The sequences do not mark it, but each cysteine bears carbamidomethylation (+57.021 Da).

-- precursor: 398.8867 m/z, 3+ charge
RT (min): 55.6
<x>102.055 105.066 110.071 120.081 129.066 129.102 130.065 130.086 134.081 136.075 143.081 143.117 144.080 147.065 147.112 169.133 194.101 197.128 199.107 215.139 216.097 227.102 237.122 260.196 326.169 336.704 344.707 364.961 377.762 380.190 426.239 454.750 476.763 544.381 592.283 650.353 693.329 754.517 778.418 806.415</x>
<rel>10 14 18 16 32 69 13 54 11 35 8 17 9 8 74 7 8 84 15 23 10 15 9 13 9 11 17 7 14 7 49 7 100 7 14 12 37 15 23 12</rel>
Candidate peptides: {"EITYRASNIK": "firm"}
Modified residues: none
Chemical formula: C52H87N15O17
Bond coverage: 5 of 9
Source protein: FACT complex subunit SPT16 (SUPT16H, Q9Y5B9)
Location: 597-606
Stretches of unproven order: E1-I2, R5-N8
Labelled peaks: 476.763 y8^2+, 147.112 y1, 129.102 y1-H2O, 130.086 y1-NH3, 426.239 y7^2+, 136.075 immonium Y, 215.139 a2, 344.707 y6^2+, 260.196 y2, 102.055 a1, 326.169 b3-H2O

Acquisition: The sample was sourced from Homo sapiens. Protease: trypsin. The technique used to fragment the peptides was HCD.